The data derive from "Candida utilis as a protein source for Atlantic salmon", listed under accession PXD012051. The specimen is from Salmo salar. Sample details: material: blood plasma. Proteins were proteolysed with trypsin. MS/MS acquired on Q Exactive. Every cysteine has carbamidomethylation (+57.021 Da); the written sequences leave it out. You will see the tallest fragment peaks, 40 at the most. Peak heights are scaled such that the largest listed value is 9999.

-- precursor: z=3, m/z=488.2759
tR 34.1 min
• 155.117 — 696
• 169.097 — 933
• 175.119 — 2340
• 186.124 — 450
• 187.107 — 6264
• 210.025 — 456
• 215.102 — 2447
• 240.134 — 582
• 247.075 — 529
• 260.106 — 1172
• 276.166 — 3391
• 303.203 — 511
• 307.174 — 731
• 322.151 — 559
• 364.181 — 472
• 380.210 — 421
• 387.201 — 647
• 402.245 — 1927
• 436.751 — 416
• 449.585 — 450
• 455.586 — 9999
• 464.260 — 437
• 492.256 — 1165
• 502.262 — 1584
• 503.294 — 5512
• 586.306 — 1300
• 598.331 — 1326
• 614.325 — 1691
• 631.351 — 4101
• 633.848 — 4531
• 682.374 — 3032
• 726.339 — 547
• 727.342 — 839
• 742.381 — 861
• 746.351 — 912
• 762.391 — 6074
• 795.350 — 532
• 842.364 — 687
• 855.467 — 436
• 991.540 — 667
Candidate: VPAH[Oxidation]AVITRPETR
Match confidence: likely, 75%
Precursor neutral mass: 1461.806 Da
Identified fragments: 175.119 -> y1, 276.166 -> y2, 502.262 -> y4, 380.210 -> y6++, 436.751 -> y7++, 598.331 -> y10++, 633.848 -> y11++, 682.374 -> y12++, 492.256 -> b5, 387.201 -> y3-H2O, 742.381 -> y6-NH3, 855.467 -> y7-NH3, 464.260 -> a5, 322.151 -> int PAH[Oxidation]